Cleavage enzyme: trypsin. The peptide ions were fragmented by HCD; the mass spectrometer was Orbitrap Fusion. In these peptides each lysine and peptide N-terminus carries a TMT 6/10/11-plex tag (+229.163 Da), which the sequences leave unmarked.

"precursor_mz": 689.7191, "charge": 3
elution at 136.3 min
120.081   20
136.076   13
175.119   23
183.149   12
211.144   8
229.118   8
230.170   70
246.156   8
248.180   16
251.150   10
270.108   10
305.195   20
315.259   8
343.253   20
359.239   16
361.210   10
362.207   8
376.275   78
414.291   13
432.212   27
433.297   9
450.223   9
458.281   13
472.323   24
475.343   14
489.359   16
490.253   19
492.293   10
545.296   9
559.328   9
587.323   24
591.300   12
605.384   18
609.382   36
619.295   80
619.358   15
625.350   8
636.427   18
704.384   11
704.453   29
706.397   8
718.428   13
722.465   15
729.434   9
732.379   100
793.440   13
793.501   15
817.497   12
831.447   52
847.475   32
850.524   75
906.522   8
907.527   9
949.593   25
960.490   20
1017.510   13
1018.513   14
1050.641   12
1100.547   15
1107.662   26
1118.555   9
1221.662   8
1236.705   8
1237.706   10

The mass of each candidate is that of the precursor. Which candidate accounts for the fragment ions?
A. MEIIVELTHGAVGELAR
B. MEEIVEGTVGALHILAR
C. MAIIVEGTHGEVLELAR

Answer: B

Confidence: very strong
Marked peaks:
ion	m/z
b(4)	732.379
b(3)	619.295
y(8)	850.524
intact tag	230.170
b(5)	831.447
y(5)	609.382
y(11)	1107.662
y(9)	949.593
y(4)	472.323
y(1)	175.119
b(6)	960.490
y(5) 2+	305.195
b(2)	490.253
y(3)	359.239
y(7)	793.501
y(6)	722.465
b(8)-H2O	1100.547
b(7) M+1	1018.513
b(7)	1017.510
a(3)	591.300
y(10)	1050.641
a(4)	704.384
LH internal	251.150
b(1)	361.210
y(12) M+1	1237.706
b(8)	1118.555
y(12)	1236.705
y(2)	246.156
VE internal	229.118